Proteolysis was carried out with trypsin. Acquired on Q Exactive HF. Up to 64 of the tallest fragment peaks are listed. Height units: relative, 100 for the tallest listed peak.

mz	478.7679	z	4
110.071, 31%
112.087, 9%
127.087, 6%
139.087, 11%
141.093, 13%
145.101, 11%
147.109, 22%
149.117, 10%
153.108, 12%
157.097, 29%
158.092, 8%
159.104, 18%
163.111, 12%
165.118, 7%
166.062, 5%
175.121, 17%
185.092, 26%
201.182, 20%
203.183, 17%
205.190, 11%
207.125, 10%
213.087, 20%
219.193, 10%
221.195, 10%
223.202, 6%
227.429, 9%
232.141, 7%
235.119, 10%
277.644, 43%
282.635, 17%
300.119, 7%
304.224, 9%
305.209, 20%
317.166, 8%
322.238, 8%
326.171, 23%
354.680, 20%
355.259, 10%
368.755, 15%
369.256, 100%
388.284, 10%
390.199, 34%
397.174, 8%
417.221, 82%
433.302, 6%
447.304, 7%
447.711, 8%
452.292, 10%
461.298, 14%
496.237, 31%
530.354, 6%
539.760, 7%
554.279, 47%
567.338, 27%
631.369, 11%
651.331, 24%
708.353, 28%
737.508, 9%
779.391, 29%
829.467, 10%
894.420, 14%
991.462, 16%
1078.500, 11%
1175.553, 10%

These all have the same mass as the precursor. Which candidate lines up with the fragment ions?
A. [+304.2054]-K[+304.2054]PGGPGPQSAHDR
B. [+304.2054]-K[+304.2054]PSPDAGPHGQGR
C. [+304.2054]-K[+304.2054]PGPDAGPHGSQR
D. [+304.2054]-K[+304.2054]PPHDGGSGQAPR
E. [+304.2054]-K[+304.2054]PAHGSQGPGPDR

[+304.2054]-K[+304.2054]PSPDAGPHGQGR, listed as B. Match counts for b and y ions: 6 for A, 23 for B, 6 for C, 6 for D and 6 for E.

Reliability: firm, 99%
Peak annotations: immonium H at 110.071; immonium R-NH3 at 112.087; PS-CO internal at 157.097; y1-NH3 at 158.092; y1 at 175.121; PS internal at 185.092; PH-CO internal at 207.125; PD internal at 213.087; y2 at 232.141; PH internal at 235.119; y5++ at 277.644; SPD internal at 300.119; y6++ at 326.171; y7++ at 354.680; b1++ at 369.256; y8++ at 390.199; PSPD internal at 397.174; y4 at 417.221; y9++ at 447.711; b3-H2O++ at 452.292; b3++ at 461.298; y10++ at 496.237; y11++ at 539.760; y5 at 554.279; b5++ at 567.338; b7++ at 631.369; y6 at 651.331; y7 at 708.353; b1 at 737.508; y8 at 779.391; y9 at 894.420; y10 at 991.462; y11 at 1078.500; y12 at 1175.553